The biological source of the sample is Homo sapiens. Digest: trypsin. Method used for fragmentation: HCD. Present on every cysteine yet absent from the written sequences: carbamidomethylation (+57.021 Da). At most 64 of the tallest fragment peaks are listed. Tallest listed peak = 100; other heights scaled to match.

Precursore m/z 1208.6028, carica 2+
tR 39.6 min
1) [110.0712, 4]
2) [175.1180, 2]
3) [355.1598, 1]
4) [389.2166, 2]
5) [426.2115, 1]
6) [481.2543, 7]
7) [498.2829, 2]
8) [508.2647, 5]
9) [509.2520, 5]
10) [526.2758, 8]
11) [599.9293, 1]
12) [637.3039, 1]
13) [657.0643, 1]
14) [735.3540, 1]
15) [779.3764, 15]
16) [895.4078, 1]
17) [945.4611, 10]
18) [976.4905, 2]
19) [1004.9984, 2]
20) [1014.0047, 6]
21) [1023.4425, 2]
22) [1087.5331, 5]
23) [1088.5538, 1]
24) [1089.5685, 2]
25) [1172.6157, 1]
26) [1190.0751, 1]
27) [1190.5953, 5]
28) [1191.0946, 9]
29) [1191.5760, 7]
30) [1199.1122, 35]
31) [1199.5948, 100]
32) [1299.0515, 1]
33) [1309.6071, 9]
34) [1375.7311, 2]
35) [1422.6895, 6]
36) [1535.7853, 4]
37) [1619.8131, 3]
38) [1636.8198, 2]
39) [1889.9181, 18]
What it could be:
#1 QLFHPEQLITGKEDAANNYAR selected as M+1 0.90
Chemical formula: C106H163N31O34
Observed mass: 2415.191 Da (M+1 peak)
Fragment annotation: 110.07 (immonium H); 175.12 (y1); 355.16 (PEQ internal); 389.22 (b3); 498.28 (a4); 508.26 (b4-H2O); 509.25 (b4-NH3); 526.28 (b4); 637.30 (y5); 779.38 (y7); 945.46 (y17(2+)); 976.49 (b8-NH3); 1005.00 (y18-H2O(2+)); 1014.00 (y18(2+)); 1023.44 (y9); 1087.53 (y19(2+)); 1089.57 (b9-NH3); 1199.11 (precursor-H2O(2+)); 1199.59 (precursor-NH3(2+)); 1309.61 (y12); 1375.73 (b12-NH3); 1422.69 (y13); 1535.79 (y14); 1619.81 (b14-NH3); 1636.82 (b14); 1889.92 (y17)